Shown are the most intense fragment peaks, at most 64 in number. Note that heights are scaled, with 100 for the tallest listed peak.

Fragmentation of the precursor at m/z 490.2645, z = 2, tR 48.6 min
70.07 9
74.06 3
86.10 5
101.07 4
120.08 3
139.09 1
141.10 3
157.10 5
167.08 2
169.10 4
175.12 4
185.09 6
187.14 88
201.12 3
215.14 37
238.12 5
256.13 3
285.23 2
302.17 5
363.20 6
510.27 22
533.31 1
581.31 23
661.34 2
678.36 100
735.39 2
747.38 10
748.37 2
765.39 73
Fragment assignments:
678.36,y6
187.14,a2
765.39,y7
215.14,b2
581.31,y5
510.27,y4
747.38,y7-H2O
70.07,immonium P
185.09,internal SP
363.20,y3
302.17,b3
86.10,immonium L/I
157.10,internal SP-CO
238.12,internal SPA-H2O
169.10,internal PA
175.12,y1
256.13,internal SPA
74.06,a1
120.08,immonium F
141.10,internal PA-CO
201.12,internal LS
748.37,y7-NH3
167.08,internal SP-H2O
661.34,y6-NH3
Shortlist:
#1 TLSPAFSTR (0.99)
Theoretical neutral mass: 978.5134 Da | Matched intensity: 97% | Bond coverage: 6 of 8 | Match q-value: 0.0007 | Protein: Staphylococcal nuclease domain-containing protein 1 (SND1, Q7KZF4) | Residues: 779-787 | Organism: Homo sapiens

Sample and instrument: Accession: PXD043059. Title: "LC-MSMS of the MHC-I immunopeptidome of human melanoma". The analysed material came from Homo sapiens. Sample conditions: extract: MHC class I immunoprecipitated peptides. The workflow contained no protease digestion step. Mass spectrometer used: orbitrap.